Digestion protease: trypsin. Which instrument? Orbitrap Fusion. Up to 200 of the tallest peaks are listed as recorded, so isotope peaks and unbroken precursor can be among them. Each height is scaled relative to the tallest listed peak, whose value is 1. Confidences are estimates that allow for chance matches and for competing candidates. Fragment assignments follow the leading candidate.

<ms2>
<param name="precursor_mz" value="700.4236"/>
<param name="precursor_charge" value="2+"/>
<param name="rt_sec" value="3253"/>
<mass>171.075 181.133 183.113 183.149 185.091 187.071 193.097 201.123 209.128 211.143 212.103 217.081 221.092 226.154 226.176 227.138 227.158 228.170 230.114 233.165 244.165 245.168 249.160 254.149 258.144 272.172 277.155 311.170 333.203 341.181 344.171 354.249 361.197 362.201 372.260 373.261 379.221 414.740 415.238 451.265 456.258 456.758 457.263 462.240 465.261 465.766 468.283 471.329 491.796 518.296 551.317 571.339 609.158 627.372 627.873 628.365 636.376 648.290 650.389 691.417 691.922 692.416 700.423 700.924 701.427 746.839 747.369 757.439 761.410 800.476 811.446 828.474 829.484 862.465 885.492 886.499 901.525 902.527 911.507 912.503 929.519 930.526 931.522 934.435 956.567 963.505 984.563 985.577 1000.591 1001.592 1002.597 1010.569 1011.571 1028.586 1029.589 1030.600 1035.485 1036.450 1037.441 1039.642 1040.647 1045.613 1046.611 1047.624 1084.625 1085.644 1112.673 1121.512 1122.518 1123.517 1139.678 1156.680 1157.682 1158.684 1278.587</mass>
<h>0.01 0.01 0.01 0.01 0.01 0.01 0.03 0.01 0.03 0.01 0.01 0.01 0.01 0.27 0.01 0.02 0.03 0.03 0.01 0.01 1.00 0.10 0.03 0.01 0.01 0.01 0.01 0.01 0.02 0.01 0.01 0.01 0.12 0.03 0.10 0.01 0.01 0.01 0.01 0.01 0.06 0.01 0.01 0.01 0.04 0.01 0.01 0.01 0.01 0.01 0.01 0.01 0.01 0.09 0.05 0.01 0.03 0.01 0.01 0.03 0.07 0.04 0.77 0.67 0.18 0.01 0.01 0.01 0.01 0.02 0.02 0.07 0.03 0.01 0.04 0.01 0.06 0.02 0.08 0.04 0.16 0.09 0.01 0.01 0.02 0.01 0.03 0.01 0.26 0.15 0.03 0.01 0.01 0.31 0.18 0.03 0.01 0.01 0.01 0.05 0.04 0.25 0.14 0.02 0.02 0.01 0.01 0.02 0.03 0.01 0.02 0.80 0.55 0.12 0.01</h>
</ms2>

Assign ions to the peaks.
183.113	int(TV-18)
183.149	int(PL-28)
193.097	a2
201.123	int(TV)
211.143	int(PL)
212.103	int(GAT-18)
221.092	b2
226.154	y2-18
227.138	y2-17
227.158	y2-18 iso1
228.170	int(VK)
230.114	int(GAT)
244.165	y2
245.168	y2 iso1
354.249	y3-18
372.260	y3
373.261	y3 iso1
379.221	b7^2+
414.740	b8^2+
415.238	b8^2+ iso1
456.258	b9-18^2+
456.758	b9-18^2+ iso1
457.263	b9-18^2+ iso2
465.261	b9^2+
465.766	b9^2+ iso1
471.329	y4
627.372	b12^2+
627.873	b12^2+ iso1
691.417	precursor-18^2+
700.423	precursor^2+
700.924	precursor^2+ iso1
701.427	precursor^2+ iso2
757.439	b7
800.476	a8
811.446	b8-17
828.474	b8
829.484	b8 iso1
901.525	a9
902.527	a9 iso1
911.507	b9-18
912.503	b9-18 iso1
929.519	b9
930.526	b9 iso1
931.522	b9 iso2
1000.591	a10
1001.592	a10 iso1
1002.597	a10 iso2
1010.569	b10-18
1011.571	b10-18 iso1
1028.586	b10
1029.589	b10 iso1
1030.600	b10 iso2
1156.680	b11
1157.682	b11 iso1
1158.684	b11 iso2

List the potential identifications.
YGRPLLGATVKPK
Conf.: very high
Alternatives: none

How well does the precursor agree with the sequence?
From the calculated m/z, 700.4246, an error of -1.5 ppm follows.

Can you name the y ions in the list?
y2, y3 and y4.